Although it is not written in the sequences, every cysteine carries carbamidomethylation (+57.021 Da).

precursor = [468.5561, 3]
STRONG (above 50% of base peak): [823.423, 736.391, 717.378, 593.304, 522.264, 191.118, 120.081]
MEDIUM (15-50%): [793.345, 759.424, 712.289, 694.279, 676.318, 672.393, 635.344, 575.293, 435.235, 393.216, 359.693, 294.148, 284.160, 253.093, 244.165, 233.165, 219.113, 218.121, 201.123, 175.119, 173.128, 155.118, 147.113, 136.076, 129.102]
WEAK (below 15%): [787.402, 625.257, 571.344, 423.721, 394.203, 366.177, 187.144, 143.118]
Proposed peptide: DHLDSGSVASPYR [0.99]
Mods: none
Molecular formula: C59H90N18O22
Precursor error: -0.9 ppm
Intensity explained: 33%
Bonds covered: 8 of 12
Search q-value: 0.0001
Organism: Streptomyces albidoflavus
Observed mass: 1402.646 Da
Ions assigned: immonium Y at 136.076, y1 at 175.119, y3^2 at 218.121, b2 at 253.093, b3 at 366.177, y3 at 435.235, y4 at 522.264, y5-18 at 575.293, y5 at 593.304, b6 at 625.257, b7-18 at 694.279, b7 at 712.289, b8-18 at 793.345

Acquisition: The enzyme used for digestion was trypsin. The measurements used Orbitrap Exploris 480 as the mass spectrometer and HCD for fragmentation.